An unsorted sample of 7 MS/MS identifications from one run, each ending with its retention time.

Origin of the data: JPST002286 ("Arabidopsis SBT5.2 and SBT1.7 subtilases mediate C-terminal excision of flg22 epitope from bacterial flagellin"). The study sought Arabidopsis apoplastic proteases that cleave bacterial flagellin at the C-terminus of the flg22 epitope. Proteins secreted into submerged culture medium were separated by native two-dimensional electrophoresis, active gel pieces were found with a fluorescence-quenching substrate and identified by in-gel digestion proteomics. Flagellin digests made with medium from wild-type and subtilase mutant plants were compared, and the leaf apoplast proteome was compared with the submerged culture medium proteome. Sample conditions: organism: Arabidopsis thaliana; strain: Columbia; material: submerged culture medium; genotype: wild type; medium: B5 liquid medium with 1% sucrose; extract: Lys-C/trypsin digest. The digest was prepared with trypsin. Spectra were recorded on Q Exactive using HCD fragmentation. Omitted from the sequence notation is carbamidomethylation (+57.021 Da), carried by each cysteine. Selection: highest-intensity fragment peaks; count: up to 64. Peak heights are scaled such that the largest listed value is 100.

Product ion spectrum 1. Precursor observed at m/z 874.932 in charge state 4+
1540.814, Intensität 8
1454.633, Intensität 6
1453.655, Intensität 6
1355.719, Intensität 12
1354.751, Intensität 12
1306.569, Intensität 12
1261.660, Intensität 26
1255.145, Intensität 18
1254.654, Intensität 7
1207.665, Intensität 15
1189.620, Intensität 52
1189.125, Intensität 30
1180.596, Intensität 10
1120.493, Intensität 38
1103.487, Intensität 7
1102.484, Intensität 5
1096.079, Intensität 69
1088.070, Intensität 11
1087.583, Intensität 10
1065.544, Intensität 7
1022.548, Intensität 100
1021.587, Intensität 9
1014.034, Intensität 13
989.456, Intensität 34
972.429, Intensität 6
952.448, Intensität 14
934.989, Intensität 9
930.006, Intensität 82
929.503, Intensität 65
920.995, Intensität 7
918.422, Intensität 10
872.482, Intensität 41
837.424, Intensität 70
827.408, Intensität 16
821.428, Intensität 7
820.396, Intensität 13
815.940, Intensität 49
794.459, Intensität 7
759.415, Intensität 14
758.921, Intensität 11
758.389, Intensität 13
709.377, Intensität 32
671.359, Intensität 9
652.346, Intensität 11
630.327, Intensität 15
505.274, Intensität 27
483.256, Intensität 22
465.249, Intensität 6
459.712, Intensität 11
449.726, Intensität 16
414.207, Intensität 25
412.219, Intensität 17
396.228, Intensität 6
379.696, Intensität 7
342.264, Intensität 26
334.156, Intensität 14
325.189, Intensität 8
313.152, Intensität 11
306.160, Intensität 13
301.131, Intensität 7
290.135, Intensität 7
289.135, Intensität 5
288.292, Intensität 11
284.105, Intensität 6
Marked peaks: y5 (505.274) | y6 +F (652.346) | y8 +QG (837.424) | y9 +D (952.448) | y10 +L (1065.544) | y12 +PV (1261.660) | y13²⁺ +R (709.377) | y14²⁺ +V (758.921) | y15²⁺ +N (815.940) | y16²⁺ +L (872.482) | y17²⁺ +N (929.503) | y18²⁺ +W (1022.548) | y19²⁺ +F (1096.079) | y20²⁺ +W (1189.125) | y21²⁺ +M (1254.654) | b3 +SPQ (313.152) | b4 +V (412.219) | b5 +A (483.256) | b6 +F (630.327) | b7 +Q (758.389) | b8 +C (918.422) | b9 +A (989.456) | b10 +M (1120.493) | b11 +W (1306.569) | b12 +F (1453.655) | y8-NH3 (820.396) | y17-NH3²⁺ (920.995) | y18-NH3²⁺ (1014.034) | y20-NH3²⁺ (1180.596) | b5-H2O (465.249) | b9-NH3 (972.429) | b10-H2O (1102.484) | WN internal (301.131) | WF-CO internal (306.160) | PQV internal (325.189) | WF internal (334.156) | PQVA internal (396.228) | PQVAFQ internal (671.359) | y17²⁺ M+1 (930.006) | b10-H2O M+1 (1103.487) | y20²⁺ M+1 (1189.620) | y21²⁺ M+1 (1255.145)
ID: SPQVAFQCAMWFWNLNVRPVLDQGFGATTR, high, 95%
Elution time: 96.8 minutes

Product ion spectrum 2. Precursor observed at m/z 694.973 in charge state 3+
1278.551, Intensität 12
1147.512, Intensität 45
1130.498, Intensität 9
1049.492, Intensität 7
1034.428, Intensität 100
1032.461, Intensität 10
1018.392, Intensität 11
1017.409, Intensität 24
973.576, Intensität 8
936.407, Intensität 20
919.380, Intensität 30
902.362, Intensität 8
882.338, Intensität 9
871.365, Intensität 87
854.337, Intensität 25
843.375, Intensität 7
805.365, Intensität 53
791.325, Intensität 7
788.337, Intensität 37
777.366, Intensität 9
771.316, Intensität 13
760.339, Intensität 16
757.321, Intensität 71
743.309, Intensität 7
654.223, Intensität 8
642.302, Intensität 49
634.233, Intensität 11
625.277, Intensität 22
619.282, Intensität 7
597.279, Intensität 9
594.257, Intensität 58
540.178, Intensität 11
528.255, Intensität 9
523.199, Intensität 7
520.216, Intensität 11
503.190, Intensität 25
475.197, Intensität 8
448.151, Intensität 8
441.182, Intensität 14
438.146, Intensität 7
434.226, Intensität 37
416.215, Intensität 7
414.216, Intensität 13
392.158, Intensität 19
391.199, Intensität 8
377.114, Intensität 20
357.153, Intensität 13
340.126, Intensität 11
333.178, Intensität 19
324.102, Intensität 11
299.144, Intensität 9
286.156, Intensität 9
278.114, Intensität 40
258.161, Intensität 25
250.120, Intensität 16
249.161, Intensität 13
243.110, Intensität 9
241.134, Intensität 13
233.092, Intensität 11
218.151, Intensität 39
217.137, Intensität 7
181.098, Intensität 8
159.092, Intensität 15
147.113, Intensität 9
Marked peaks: y1 +K (147.113) | y2 +A (218.151) | y3 +D (333.178) | y4 +T (434.226) | y5 +C (594.257) | y6 +Y (757.321) | y7 +N (871.365) | y8 +Y (1034.428) | y9 +I (1147.512) | y10 +M (1278.551) | b2 +WV (286.156) | b3 +Q (414.216) | b4 +N (528.255) | b5 +N (642.302) | b6 +Y (805.365) | b7 +M (936.407) | b8 +I (1049.492) | y4-H2O (416.215) | y7-NH3 (854.337) | y8-NH3 (1017.409) | b5-NH3 (625.277) | b6-NH3 (788.337) | b7-NH3 (919.380) | b8-NH3 (1032.461) | a2 (258.161) | a6 (777.366) | QN internal (243.110) | NY-CO internal (250.120) | NY internal (278.114) | YC internal (324.102) | QNN internal (357.153) | CTD internal (377.114) | IYN internal (391.199) | NNY internal (392.158) | NYC internal (438.146) | CTDA internal (448.151) | QNNY internal (520.216) | NNYM internal (523.199) | YCTD internal (540.178) | W immonium (159.092)
ID: WVQNNYMIYNYCTDAK, very high, 99%
Elution time: 52.4 minutes

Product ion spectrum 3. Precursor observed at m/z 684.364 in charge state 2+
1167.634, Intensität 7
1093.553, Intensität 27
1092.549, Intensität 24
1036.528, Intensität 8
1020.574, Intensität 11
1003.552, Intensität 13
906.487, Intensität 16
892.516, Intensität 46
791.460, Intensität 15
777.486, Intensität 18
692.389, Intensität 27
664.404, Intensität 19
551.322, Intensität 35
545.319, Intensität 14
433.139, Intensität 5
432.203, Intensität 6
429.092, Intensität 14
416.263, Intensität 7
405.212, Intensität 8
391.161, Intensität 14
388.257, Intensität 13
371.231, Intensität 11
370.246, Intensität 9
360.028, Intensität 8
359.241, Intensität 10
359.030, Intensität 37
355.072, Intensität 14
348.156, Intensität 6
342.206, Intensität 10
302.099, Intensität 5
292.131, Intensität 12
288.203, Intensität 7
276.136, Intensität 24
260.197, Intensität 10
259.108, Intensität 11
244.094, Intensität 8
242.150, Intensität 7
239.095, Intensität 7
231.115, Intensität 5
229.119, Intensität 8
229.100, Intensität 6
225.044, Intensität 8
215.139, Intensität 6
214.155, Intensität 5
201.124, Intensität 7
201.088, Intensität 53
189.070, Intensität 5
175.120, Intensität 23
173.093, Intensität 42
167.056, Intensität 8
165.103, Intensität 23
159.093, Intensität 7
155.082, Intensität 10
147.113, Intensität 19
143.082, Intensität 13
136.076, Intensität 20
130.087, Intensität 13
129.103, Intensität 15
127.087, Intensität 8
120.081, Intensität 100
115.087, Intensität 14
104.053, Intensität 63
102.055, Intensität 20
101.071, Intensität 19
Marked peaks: y1 +K (147.113) | y2 +I (260.197) | y3 +Q (388.257) | y4 +Y (551.322) | y5 +L (664.404) | y6 +L (777.486) | y7 +D (892.516) | y8 +Q (1020.574) | y9 +F (1167.634) | b2 +AE (201.088) | b3 +F (348.156) | y1-H2O (129.103) | y1-NH3 (130.087) | y3-H2O (370.246) | y3-NH3 (371.231) | y8-NH3 (1003.552) | a2 (173.093) | DL-CO internal (201.124) | QI-CO internal (214.155) | DL internal (229.119) | QI internal (242.150) | QD internal (244.094) | FQ internal (276.136) | YQ internal (292.131) | DLL internal (342.206) | FQD internal (391.161) | LYQ internal (405.212) | Q immonium (101.071) | E immonium (102.055) | F immonium (120.081) | Y immonium (136.076)
ID: AEFQDLLYQIK, very high, 99%
Likely co-fragmented peptide: AAMGEDVFWAIR, charge 2, m/z 683.34; its peaks: b2 (143.082) | y1 (175.120) | y2 (288.203) | y3 (359.241) | y4 (545.319) | y5 (692.389) | y6 (791.460) | y7 (906.487) | y9 (1092.549)
Elution time: 65.2 minutes

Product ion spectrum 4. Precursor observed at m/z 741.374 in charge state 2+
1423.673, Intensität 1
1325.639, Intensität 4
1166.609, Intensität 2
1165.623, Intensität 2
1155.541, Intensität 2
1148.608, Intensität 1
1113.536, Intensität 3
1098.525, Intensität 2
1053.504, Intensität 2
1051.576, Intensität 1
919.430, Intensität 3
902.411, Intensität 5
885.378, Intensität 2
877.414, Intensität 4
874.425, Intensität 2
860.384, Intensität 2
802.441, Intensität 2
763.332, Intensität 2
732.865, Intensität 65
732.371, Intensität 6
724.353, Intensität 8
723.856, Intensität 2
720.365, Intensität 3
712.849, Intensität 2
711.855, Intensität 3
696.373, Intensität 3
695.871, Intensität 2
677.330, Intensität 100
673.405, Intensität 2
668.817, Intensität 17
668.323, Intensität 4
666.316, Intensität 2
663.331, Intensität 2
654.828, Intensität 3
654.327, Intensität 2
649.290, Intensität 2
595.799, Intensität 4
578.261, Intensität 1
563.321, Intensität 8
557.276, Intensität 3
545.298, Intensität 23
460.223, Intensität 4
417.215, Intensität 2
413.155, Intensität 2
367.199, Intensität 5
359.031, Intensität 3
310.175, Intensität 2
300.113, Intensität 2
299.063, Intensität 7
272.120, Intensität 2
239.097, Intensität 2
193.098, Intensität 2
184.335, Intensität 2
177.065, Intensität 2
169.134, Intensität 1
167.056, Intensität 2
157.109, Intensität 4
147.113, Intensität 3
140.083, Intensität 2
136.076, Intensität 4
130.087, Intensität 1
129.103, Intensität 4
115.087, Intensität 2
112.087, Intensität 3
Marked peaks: y1 +K (147.113) | y2 +Y (310.175) | y3 +G (367.199) | y5 +PV (563.321) | y9 (1051.576) | y10 +N (1165.623) | y11 +C (1325.639) | y11²⁺ (663.331) | b4 (578.261) | b5 +A (649.290) | b6 +N (763.332) | b7 +R (919.430) | b7²⁺ (460.223) | b11²⁺ (668.323) | y1-H2O (129.103) | y1-NH3 (130.087) | y10-NH3 (1148.608) | b2-NH3 (300.113) | b7-NH3 (902.411) | b9-NH3 (1098.525) | b10-NH3 (1155.541) | parent-H2O²⁺ (732.371) | parent-NH3²⁺ (732.865) | PVGY internal (417.215) | R-NH3 immonium (112.087) | Y immonium (136.076)
ID: RCNFANRPVGYK, very high, 99%
Elution time: 16.7 minutes

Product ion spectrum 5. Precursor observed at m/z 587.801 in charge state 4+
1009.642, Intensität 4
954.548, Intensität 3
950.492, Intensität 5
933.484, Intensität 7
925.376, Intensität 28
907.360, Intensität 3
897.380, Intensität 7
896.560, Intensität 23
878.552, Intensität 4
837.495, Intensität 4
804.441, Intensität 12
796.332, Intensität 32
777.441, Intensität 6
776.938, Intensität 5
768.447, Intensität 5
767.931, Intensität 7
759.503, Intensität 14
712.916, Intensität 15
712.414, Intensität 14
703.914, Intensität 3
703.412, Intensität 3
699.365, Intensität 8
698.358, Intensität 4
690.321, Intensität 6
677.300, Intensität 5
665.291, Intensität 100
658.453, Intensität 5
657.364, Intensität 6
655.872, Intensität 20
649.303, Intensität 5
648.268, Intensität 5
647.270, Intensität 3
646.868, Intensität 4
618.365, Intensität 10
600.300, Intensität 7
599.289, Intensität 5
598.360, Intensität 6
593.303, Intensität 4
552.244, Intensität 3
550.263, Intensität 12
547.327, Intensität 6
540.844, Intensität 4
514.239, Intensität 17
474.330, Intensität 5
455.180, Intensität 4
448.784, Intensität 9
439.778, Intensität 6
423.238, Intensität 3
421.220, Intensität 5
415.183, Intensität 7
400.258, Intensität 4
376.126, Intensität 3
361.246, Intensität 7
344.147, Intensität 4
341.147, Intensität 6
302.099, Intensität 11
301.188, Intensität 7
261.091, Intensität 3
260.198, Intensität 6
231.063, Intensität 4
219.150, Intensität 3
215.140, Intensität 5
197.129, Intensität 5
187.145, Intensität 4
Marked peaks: y2 +LK (260.198) | y3 +T (361.246) | y4 +L (474.330) | y6 +AI (658.453) | y7 +T (759.503) | y8 +H (896.560) | y8²⁺ (448.784) | y9 +I (1009.642) | y10²⁺ +A (540.844) | y11²⁺ +D (598.360) | y12²⁺ +D (655.872) | y13²⁺ +L (712.414) | y14²⁺ +E (776.938) | b3 +RYT (421.220) | b4 +E (550.263) | b5 +D (665.291) | b6 +M (796.332) | b7 +E (925.376) | y8-H2O (878.552) | y8-H2O²⁺ (439.778) | y12-H2O²⁺ (646.868) | y13-H2O²⁺ (703.412) | y14-H2O²⁺ (767.931) | b5-NH3 (648.268) | b7-H2O (907.360) | a7 (897.380) | LT-CO internal (187.145) | LT-H2O internal (197.129) | LT internal (215.140) | DD internal (231.063) | ME internal (261.091) | DDA internal (302.099) | LDD internal (344.147) | LDDA internal (415.183) | AIHT internal (423.238) | y13-H2O²⁺ M+1 (703.914) | y13²⁺ M+1 (712.916) | y14²⁺ M+1 (777.441)
ID: RYTEDMELDDAIHTAILTLK, very high, 99%
Elution time: 71.7 minutes

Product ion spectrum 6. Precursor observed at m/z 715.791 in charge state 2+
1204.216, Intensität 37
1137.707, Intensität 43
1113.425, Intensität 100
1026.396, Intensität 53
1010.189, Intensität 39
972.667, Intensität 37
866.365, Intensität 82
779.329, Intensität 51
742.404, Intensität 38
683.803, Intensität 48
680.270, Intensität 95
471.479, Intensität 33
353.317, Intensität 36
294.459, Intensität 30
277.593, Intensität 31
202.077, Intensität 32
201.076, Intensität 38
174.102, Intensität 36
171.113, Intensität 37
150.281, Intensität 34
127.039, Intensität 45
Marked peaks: y5 (680.270) | y6 +V (779.329) | y7 +S (866.365) | y8 +C (1026.396) | y9 +S (1113.425) | b2 +LG (171.113)
ID: LGM[Oxidation]SCSVEDCTR, very high, 99%
Elution time: 17.9 minutes

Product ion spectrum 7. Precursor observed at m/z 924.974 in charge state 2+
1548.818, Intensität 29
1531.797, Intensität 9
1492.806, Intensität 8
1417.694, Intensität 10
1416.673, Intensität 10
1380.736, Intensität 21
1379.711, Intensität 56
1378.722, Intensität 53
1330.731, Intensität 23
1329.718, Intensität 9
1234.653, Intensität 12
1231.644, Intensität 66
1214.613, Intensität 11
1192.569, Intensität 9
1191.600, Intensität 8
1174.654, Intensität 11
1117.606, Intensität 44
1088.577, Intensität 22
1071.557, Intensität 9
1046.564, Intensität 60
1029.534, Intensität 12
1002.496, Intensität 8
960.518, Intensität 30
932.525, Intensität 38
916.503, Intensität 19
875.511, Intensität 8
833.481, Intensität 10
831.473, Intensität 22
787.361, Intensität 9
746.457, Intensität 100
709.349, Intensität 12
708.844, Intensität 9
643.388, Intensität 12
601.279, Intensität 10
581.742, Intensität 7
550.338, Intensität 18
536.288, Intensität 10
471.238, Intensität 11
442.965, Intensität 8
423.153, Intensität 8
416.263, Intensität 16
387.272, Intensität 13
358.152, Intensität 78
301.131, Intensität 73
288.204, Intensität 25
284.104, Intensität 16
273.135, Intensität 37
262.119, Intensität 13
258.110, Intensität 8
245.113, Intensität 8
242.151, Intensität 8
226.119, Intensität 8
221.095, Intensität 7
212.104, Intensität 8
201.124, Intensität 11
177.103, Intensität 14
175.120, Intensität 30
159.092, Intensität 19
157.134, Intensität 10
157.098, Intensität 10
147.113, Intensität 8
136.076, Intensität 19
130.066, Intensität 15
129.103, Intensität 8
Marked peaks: y1 +R (175.120) | y2 +L (288.204) | y3 +V (387.272) | y4 +Y (550.338) | y6 +PV (746.457) | y7 +E (875.511) | y8 +G (932.525) | y9 +N (1046.564) | y10 +A (1117.606) | y11 +N (1231.644) | y12 +F (1378.722) | y14 +GL (1548.818) | b2 +NW (301.131) | b3 +G (358.152) | b4 +L (471.238) | y9-NH3 (1029.534) | y11-NH3 (1214.613) | y14-NH3 (1531.797) | b2-NH3 (284.104) | b5-NH3 (601.279) | a2 (273.135) | FN internal (262.119) | Y immonium (136.076) | W immonium (159.092)
ID: NWGLFNANGEPVYVLR, very high, 99%
Elution time: 70.4 minutes